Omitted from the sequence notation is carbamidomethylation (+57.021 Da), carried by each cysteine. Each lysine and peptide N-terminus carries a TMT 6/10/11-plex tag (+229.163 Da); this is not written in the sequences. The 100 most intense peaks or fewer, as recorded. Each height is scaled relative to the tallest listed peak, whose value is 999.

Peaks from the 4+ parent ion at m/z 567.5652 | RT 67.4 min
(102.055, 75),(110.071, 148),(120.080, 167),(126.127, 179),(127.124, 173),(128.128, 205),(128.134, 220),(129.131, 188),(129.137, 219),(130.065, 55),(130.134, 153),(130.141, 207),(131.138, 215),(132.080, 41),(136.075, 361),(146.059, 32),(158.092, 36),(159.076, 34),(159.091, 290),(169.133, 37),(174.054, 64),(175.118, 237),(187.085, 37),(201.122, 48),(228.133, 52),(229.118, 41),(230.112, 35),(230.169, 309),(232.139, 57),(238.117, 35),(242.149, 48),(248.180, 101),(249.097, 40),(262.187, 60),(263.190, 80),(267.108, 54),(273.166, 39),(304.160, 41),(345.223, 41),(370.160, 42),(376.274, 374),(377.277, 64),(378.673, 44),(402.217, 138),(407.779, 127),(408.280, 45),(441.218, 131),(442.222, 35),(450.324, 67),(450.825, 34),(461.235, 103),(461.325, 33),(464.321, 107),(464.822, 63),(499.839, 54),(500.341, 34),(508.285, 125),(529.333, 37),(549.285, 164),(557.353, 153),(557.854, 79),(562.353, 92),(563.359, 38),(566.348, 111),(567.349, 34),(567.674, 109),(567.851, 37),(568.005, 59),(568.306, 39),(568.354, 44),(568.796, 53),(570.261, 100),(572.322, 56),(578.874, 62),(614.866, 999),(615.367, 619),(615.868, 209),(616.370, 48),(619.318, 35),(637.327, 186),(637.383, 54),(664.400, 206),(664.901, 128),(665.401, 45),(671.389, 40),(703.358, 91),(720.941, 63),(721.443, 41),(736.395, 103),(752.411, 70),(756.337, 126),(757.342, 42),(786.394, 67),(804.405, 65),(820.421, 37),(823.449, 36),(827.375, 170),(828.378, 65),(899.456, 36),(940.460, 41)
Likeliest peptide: KINLADDVLAWEHER (confidence 99%)
PTMs: only the fixed ones | Chemical formula: C96[13C]8H165N25[15N]2O29 | Error: -7.0 ppm | Cleavages seen: 12 of 14 | Precursor neutral mass: 2266.232 Da | Stretches of unproven order: K1-N3
Ions assigned: 102.055 Imm-E; 110.071 Imm-H; 126.127 reporter; 127.124 reporter; 128.128 reporter; 128.134 reporter; 129.131 reporter; 129.137 reporter; 130.134 reporter; 130.141 reporter; 131.138 reporter; 158.092 y1-17; 159.091 Imm-W; 175.118 y1; 228.133 int(IN); 230.169 intact tag; 249.097 int(EH-18); 267.108 int(EH); 304.160 y2; 370.160 y5-17^2; 378.673 y5^2; 407.779 b3^2; 408.280 b3^2+i; 441.218 y3; 442.222 y3+i; 464.321 b4^2; 464.822 b4^2+i; 499.839 b5^2; 500.341 b5^2+i; 557.353 b6^2; 557.854 b6^2+i; 570.261 y4; 614.866 b7^2; 615.367 b7^2+i; 615.868 b7^2+2i; 616.370 b7^2+3i; 664.400 b8^2; 664.901 b8^2+i; 665.401 b8^2+2i; 720.941 b9^2; 721.443 b9^2+i; 756.337 y5; 757.342 y5+i; 827.375 y6; 828.378 y6+i; 940.460 y7

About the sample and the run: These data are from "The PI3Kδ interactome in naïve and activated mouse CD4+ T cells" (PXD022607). The sample material stems from Mus musculus. The sample: material: CD4+ T cell blasts; extract: streptavidin affinity purification; mixed: p110δ-AviTag vs control pull-down, unstimulated vs TCR-stimulated. Digestion of the proteins employed trypsin. Fragment spectra were generated by HCD and measured on Q Exactive Plus.